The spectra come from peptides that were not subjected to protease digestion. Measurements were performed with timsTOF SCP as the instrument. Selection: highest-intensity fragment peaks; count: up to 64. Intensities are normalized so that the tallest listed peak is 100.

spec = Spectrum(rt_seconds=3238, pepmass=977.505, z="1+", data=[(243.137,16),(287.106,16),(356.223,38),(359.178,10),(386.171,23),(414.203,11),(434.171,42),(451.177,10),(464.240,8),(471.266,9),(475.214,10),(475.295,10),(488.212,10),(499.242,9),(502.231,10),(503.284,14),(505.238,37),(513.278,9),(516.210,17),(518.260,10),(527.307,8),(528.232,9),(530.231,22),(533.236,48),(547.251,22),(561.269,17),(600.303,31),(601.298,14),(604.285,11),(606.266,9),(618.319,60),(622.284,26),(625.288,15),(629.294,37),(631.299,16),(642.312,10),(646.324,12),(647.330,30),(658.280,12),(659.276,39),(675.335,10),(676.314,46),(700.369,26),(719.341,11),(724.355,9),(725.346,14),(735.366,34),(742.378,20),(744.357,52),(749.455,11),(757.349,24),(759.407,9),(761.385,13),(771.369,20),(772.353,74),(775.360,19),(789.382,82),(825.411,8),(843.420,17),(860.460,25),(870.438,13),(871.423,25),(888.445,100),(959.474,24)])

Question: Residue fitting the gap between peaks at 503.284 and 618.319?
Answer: Gap: 115.035 | Match: aspartate (D) | Residue mass: 115.027

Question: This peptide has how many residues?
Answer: It contains 9 residues.

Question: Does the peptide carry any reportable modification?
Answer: No, there is none to report.

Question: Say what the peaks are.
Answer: {"y5": 475.214, "y6": 622.284, "y7": 735.366, "b2": 243.137, "b3": 356.223, "b4": 503.284, "b5": 618.319, "b6": 675.335, "b7": 789.382, "b8": 888.445, "y6-H2O": 604.285, "b5-H2O": 600.303, "b7-H2O": 771.369, "b7-NH3": 772.353, "b8-H2O": 870.438, "b8-NH3": 871.423, "a4": 475.295, "a7": 761.385, "a8": 860.460, "prec-H2O": 959.474, "internal DGNV": 386.171, "internal FDGN": 434.171, "b5-H2O iso1": 601.298}

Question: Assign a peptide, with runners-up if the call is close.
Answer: LEIFDGNVA
Conf.: 99%

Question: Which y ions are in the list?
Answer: y5, y6 and y7.

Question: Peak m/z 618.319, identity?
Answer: You are looking at b5 at m/z 618.319, which corresponds to the first 5 residues (LEIFD), charge 1+.

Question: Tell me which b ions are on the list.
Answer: b2, b3, b4, b5, b6, b7 and b8.

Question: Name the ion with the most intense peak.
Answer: The m/z 888.445 peak is b8, meaning the first 8 residues (LEIFDGNV), charge 1+.